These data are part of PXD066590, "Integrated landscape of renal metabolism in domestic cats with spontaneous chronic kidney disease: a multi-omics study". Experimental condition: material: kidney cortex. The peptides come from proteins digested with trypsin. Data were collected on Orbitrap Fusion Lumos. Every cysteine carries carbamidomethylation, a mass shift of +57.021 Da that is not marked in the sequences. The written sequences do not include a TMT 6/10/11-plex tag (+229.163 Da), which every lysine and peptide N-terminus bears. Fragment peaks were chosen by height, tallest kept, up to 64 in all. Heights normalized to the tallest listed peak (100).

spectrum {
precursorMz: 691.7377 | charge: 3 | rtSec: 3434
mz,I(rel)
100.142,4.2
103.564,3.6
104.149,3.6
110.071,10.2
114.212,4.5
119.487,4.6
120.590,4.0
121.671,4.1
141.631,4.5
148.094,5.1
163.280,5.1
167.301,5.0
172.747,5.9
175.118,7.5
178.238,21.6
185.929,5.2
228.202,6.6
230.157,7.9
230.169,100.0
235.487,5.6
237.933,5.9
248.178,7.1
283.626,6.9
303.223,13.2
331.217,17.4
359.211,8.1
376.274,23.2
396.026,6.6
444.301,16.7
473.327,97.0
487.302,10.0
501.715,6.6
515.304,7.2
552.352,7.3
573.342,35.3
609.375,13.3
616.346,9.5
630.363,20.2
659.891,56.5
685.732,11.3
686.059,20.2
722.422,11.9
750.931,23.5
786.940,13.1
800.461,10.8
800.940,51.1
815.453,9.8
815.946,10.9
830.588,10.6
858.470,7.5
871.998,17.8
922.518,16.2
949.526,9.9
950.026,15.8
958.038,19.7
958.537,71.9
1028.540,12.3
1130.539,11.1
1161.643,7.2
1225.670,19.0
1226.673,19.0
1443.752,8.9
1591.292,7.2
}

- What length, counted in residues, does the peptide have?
  Peptide length = 12 residues.

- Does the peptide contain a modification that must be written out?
  No, none to report.

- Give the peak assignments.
  376.274	y1
473.327	y2
830.588	y3
552.352	y5++
609.375	y6++
722.422	y8++
750.931	y9++
815.453	y10++
871.998	y11++
331.217	b1
444.301	b2
573.342	b3
630.363	b4
1130.539	b8
800.940	b10++
303.223	a1
685.732	prec-H2O+++
686.059	prec-NH3+++
230.169	cleaved tag

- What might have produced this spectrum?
  * TLEGPENCLKPK [very high, 99%]

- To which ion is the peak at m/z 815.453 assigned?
  Ion: y10++. m/z: 815.453. Corresponds to the last 10 residues (EGPENCLKPK), charge 2+.